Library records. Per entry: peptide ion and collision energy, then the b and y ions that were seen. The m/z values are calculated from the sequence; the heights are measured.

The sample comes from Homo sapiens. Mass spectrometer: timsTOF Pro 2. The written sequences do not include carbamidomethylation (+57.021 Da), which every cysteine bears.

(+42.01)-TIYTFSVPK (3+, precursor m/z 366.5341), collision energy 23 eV
343.234 / 6587 y3
420.213 / 4268 b3
430.266 / 3293 y4
668.329 / 1708 b5
755.361 / 10000 b6
854.429 / 3901 b7

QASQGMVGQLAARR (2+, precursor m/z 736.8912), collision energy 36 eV
603.255 / 6265 b6
771.458 / 7734 y7
870.527 / 7334 y8
1000.488 / 8799 b10
1071.525 / 10000 b11

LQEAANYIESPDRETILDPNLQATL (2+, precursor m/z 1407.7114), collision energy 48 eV
432.245 / 1613 y4
756.425 / 10000 y7
790.373 / 9355 b7
871.452 / 5645 y8
984.536 / 8389 y9
1032.500 / 6934 b9
1097.620 / 9678 y10
1119.532 / 6772 b10
1198.668 / 6128 y11

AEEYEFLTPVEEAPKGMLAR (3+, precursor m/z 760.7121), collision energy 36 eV
330.130 / 5542 b3
493.193 / 2952 b4
547.302 / 3674 y5
551.290 / 4097 y10 2+
600.824 / 3796 y11 2+
622.235 / 4216 b5
649.350 / 8433 y12 2+
699.874 / 10000 y13 2+
756.416 / 4939 y14 2+
769.304 / 3252 b6
772.450 / 3674 y7
829.950 / 4397 y15 2+
843.487 / 2832 y8
882.388 / 602 b7
894.472 / 8677 y16 2+
972.530 / 2710 y9
976.003 / 2469 y17 2+
983.436 / 2048 b8
1040.525 / 1506 y18 2+
1101.572 / 1385 y10
1297.693 / 602 y12
1398.741 / 602 y13
1511.825 / 1326 y14

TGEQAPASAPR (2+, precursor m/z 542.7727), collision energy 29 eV
288.119 / 1227 b3
343.209 / 929 y3
416.178 / 1377 b4
487.215 / 962 b5
501.278 / 464 y5
598.331 / 10000 y6
655.305 / 199 b7
669.368 / 3682 y7
742.337 / 895 b8
797.426 / 1609 y8
813.374 / 995 b9
910.427 / 696 b10
926.469 / 713 y9
983.490 / 779 y10

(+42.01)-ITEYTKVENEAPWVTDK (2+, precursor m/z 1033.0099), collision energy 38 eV
648.335 / 10000 y5
816.425 / 8286 y7
945.468 / 6284 y8
1120.552 / 5713 b9
1188.553 / 5859 y10
1287.622 / 7144 y11

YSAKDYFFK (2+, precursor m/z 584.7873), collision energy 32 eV
251.103 / 3596 b2
294.181 / 4102 y2
441.250 / 4819 y3
450.235 / 1798 b4
565.262 / 5825 b5
604.313 / 6836 y4
719.340 / 7412 y5
728.325 / 720 b6
847.435 / 8848 y6
875.393 / 10000 b7
918.472 / 6401 y7
1005.504 / 9858 y8
1022.462 / 2230 b8

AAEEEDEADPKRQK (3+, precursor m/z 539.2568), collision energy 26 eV
272.124 / 3225 b3
328.714 / 7197 y5 2+
401.167 / 5420 b4
421.746 / 3318 y7 2+
431.272 / 3457 y3
486.267 / 2150 y8 2+
530.209 / 3271 b5
543.781 / 3271 y9 2+
608.302 / 8223 y10 2+
656.420 / 4299 y5
672.823 / 10000 y11 2+
737.344 / 8037 y12 2+
771.447 / 2710 y6
772.863 / 6357 y13 2+
842.484 / 2430 y7
845.316 / 2524 b8
960.343 / 2430 b9
971.527 / 3411 y8
1086.554 / 2383 y9
1215.596 / 1963 y10

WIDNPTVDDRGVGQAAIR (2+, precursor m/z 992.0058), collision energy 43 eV
529.241 / 10000 b4
615.357 / 1970 y6
771.447 / 4670 y8
927.548 / 1606 y9
941.436 / 730 b8
1042.575 / 5400 y10
1056.463 / 5107 b9
1212.564 / 2700 b10

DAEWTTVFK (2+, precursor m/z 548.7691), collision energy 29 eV
294.181 / 2410 y2
316.114 / 3435 b3
393.250 / 615 y3
494.297 / 7280 y4
502.193 / 5332 b4
595.345 / 5742 y5
603.241 / 3999 b5
781.424 / 10000 y6
910.467 / 5591 y7
981.504 / 513 y8

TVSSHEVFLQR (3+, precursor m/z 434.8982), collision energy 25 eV
416.262 / 3333 y3
464.754 / 3081 y7 2+
508.270 / 6265 y8 2+
512.246 / 2122 b5
551.786 / 8735 y9 2+
563.330 / 2930 y4
601.320 / 10000 y10 2+
641.289 / 2627 b6
662.398 / 3940 y5
740.357 / 2222 b7
791.441 / 9243 y6
928.500 / 3586 y7

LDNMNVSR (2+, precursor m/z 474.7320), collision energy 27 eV
229.118 / 1556 b2
262.151 / 3845 y2
343.161 / 2129 b3
361.219 / 1055 y3
474.202 / 1521 b4
475.262 / 3418 y4
588.245 / 250 b5
606.303 / 5547 y5
687.313 / 519 b6
720.346 / 7046 y6
774.345 / 1252 b7
835.373 / 10000 y7

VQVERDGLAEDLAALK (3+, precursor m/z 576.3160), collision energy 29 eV
228.134 / 558 b2
260.197 / 683 y2
327.203 / 237 b3
331.234 / 381 y3
364.190 / 465 b6 2+
392.701 / 381 b7 2+
402.271 / 488 y4
415.735 / 581 y8 2+
449.243 / 493 b8 2+
472.277 / 302 y9 2+
484.762 / 1036 b9 2+
515.355 / 925 y5
549.283 / 316 b10 2+
558.301 / 321 y11 2+
606.796 / 809 b11 2+
612.346 / 177 b5
630.382 / 1143 y6
636.351 / 729 y12 2+
663.338 / 330 b12 2+
698.857 / 209 b13 2+
700.873 / 1957 y13 2+
727.373 / 414 b6
734.376 / 400 b14 2+
750.407 / 10000 y14 2+
759.425 / 1575 y7
784.395 / 1013 b7
814.436 / 3081 y15 2+
830.462 / 1115 y8
897.479 / 1003 b8
943.546 / 200 y9
968.516 / 98 b9
1000.567 / 228 y10
1097.559 / 223 b10
1115.594 / 246 y11
1212.585 / 56 b11
1467.744 / 135 b14

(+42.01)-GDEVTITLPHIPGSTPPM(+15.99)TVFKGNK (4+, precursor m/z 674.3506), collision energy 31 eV
658.348 / 6162 b12 2+
692.409 / 10000 y6
730.375 / 4822 b14 2+
793.457 / 4553 y7
795.421 / 5981 y15 2+
871.441 / 6069 b8
877.952 / 4465 b17 2+
951.469 / 8306 b18 2+
1217.620 / 5625 b23 2+